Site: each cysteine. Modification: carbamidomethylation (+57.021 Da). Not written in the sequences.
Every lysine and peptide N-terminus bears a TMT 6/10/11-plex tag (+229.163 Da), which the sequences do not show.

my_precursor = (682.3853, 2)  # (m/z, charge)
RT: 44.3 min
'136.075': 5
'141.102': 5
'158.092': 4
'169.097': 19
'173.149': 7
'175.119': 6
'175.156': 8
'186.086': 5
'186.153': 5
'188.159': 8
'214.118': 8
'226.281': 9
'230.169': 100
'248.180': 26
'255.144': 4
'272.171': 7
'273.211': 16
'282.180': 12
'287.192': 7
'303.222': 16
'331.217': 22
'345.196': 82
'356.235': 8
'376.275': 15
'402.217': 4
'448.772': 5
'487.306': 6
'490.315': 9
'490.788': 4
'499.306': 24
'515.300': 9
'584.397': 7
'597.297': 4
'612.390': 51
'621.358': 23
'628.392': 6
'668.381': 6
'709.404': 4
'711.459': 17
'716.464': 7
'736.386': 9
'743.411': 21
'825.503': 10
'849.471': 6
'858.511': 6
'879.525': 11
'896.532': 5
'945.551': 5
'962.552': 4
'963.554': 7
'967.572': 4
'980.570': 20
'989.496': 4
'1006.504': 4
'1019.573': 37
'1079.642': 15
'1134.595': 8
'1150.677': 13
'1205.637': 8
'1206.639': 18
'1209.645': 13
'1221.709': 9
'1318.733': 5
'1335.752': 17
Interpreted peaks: intact tag at 230.169 | b1 at 345.196 | y7 at 1019.573 | y3 at 621.358 | b5 at 743.411 | y1 at 376.275 | y2 at 490.315 | y4 at 736.386 | b3 at 515.300 | a3 at 487.306 | y5 at 849.471 | b2 at 402.217 | y6 at 962.552
Peptide call: N[Deamidated]GLLDMNK
Certainty: very high
Mods: deamidation on N1
Theoretical neutral mass: 1362.7583 Da
Precursor error: -1.6 ppm
Share of listed intensity explained: 38%
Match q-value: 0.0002
Protein: ERI1 exoribonuclease 3 (ERI3, O43414)
Protein's organism: Homo sapiens

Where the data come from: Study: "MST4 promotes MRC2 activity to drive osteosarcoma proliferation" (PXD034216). Source species: Homo sapiens. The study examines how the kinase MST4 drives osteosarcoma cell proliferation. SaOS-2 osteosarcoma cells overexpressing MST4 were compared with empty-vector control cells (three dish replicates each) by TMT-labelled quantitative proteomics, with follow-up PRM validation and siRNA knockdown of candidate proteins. Recorded for this sample: strain: SaOS-2; material: osteosarcoma cells; tmt mix: MST4 overexpression and empty vector control, three replicates each. The sample was digested using trypsin. Which instrument and fragmentation? Orbitrap Fusion and HCD.